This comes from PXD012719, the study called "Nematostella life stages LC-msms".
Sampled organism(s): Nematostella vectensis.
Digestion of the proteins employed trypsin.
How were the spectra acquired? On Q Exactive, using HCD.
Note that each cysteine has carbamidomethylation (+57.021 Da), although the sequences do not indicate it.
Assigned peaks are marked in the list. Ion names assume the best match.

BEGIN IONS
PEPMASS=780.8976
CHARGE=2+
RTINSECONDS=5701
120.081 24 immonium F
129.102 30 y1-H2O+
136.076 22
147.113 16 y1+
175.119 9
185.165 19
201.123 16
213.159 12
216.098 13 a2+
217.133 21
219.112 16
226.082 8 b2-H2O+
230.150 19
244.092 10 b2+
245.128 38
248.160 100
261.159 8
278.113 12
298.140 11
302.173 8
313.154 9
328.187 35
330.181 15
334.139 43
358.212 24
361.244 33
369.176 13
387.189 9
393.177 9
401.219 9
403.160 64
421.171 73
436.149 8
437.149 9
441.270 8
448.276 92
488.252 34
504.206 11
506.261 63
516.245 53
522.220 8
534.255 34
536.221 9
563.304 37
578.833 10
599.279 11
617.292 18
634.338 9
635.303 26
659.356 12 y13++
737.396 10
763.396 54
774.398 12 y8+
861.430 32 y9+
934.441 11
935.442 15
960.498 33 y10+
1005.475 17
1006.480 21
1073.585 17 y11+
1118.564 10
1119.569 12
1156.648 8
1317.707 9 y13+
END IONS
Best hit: NEPFIVSGGDDGILK (highly likely, 90%)
Chemical formula: C69H109N17O24
Theoretical neutral mass: 1559.7831 Da
Precursor mass error: -1.6 ppm
Matched intensity: 15%
Bond coverage: 6 of 14
Protein's organism: Nematostella vectensis
Observed mass: 1559.781 Da
Order not shown by the fragments: N1-E2, P3-F4, G8-L14